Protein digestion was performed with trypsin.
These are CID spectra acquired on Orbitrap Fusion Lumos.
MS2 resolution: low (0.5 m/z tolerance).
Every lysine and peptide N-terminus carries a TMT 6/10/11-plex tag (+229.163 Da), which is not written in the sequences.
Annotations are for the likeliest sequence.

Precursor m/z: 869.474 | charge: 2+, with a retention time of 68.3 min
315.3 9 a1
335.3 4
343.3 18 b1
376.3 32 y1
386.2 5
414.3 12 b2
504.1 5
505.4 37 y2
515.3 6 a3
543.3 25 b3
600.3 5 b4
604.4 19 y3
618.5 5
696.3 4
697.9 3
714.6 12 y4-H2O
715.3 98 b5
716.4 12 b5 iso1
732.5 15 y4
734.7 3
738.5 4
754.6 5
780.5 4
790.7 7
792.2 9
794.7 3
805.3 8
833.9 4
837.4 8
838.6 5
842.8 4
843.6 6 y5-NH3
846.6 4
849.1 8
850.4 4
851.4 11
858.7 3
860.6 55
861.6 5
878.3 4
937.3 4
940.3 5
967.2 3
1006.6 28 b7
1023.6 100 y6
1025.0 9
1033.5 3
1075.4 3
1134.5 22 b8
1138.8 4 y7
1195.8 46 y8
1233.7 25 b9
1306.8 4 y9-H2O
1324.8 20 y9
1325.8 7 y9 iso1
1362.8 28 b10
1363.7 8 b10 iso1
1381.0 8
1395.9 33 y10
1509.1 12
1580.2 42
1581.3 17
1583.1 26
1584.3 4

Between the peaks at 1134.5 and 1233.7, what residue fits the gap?
gap=99.2; residue=valine (V); residue mass=99.1

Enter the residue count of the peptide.
11 amino acid residues.

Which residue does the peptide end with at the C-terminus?
Lysine, symbol K.

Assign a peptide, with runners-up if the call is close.
LAEGDYQQVEK
Probability: 99%

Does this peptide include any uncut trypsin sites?
None.

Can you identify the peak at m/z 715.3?
The peak at m/z 715.3 comes from b5, that is, the first 5 residues (LAEGD), charge 1+.

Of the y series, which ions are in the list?
y1, y2, y3, y4, y6, y7, y8, y9 and y10.

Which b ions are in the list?
b1, b2, b3, b4, b5, b7, b8, b9 and b10.